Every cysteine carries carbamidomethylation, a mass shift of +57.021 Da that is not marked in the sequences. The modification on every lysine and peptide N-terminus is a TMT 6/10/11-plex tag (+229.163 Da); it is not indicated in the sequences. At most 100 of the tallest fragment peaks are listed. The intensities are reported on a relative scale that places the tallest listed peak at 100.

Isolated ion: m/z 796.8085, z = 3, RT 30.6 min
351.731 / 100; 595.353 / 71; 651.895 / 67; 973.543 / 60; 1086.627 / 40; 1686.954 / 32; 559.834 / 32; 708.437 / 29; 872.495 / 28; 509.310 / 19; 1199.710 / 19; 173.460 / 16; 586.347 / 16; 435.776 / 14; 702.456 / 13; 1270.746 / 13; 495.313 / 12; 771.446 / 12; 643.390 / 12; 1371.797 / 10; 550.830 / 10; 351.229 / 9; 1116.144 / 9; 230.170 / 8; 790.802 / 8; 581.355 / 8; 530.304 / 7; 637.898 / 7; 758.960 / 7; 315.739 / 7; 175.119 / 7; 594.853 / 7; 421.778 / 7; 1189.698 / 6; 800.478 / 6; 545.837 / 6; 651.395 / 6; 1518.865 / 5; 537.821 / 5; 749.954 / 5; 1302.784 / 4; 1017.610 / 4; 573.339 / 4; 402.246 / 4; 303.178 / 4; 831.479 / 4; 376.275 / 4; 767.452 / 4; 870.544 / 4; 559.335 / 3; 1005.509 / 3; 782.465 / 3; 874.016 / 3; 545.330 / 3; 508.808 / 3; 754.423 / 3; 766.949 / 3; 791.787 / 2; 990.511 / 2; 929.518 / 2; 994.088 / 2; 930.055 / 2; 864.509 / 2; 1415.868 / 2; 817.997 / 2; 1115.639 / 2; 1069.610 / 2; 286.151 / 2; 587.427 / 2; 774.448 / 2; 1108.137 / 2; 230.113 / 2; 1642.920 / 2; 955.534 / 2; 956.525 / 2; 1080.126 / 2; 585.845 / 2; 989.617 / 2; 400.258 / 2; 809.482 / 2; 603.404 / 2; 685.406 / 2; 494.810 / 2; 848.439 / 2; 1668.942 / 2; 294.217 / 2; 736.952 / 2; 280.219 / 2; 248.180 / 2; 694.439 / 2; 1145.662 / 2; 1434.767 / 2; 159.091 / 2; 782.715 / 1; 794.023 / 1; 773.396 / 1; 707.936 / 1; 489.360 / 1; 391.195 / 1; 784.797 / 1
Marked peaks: 175.119 -> y1, 303.178 -> y2, 402.246 -> y3, 530.304 -> y4, 643.390 -> y5, 771.446 -> y6, 872.495 -> y7, 973.543 -> y8, 1086.627 -> y9, 1199.710 -> y10, 1270.746 -> y11, 1371.797 -> y12, 1518.865 -> y13, 1686.954 -> y15, 587.427 -> b1, 294.217 -> b1 2+, 702.456 -> b2, 351.731 -> b2 2+, 400.258 -> b3 2+, 870.544 -> b4, 435.776 -> b4 2+, 1017.610 -> b5, 509.310 -> b5 2+, 559.834 -> b6 2+, 1189.698 -> b7, 595.353 -> b7 2+, 1302.784 -> b8, 651.895 -> b8 2+, 1415.868 -> b9, 708.437 -> b9 2+, 758.960 -> b10 2+, 809.482 -> b11 2+, 930.055 -> b13 2+, 994.088 -> b14 2+, 286.151 -> y2-NH3, 754.423 -> y6-NH3, 955.534 -> y8-H2O, 956.525 -> y8-NH3, 1069.610 -> y9-NH3, 1668.942 -> y15-H2O, 550.830 -> b6-H2O 2+, 586.347 -> b7-H2O 2+, 749.954 -> b10-H2O 2+, 800.478 -> b11-H2O 2+, 864.509 -> b12-H2O 2+, 989.617 -> a5, 790.802 -> precursor-H2O 3+, 230.113 -> int(TQ), 391.195 -> int(AFTA), 230.170 -> whole tag
Potential peptides: {"KDPAFTALLTTQLQVQR": "99%"}
Calculated monoisotopic mass: 2387.3942 Da; Precursor mass error: +4.0 ppm; Protein: Cysteine-rich secretory protein 2 (CRISP2, P16562); Location: 22-38; Protein's organism: Homo sapiens; Residues the ladder does not order: none

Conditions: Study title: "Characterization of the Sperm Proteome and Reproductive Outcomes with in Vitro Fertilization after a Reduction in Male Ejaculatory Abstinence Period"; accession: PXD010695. Sample species: Homo sapiens. Experimental condition: material: sperm from semen; clinical group: normal. The enzyme used for digestion was trypsin. The fragmentation method was HCD, and the measurements were made on Orbitrap Fusion.